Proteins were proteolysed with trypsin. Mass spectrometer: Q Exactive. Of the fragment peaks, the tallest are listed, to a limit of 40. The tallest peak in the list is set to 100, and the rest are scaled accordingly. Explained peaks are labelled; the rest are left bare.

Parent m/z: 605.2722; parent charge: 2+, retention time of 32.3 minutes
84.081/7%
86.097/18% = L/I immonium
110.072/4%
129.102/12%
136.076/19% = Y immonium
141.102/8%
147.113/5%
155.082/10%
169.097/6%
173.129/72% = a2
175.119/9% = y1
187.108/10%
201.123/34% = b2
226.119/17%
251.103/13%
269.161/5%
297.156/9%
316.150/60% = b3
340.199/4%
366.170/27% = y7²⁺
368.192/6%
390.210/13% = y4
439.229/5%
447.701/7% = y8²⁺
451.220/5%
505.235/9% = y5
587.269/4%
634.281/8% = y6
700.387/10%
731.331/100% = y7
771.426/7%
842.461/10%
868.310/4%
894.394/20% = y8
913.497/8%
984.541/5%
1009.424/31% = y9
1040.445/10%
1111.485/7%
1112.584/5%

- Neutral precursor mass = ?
  With 1.00728 as the proton mass, (m/z − 1.00728) × 2 = 1208.530 Da.

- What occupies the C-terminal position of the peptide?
  R, that is, arginine.

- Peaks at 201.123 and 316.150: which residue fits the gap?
  A difference of 115.027 is observed; it matches aspartate (D), residue mass 115.027.

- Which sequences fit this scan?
  SLDYPEDSAGR (0.99)

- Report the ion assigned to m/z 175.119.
  m/z 175.119 is y1: the last residue (R), charge 1+.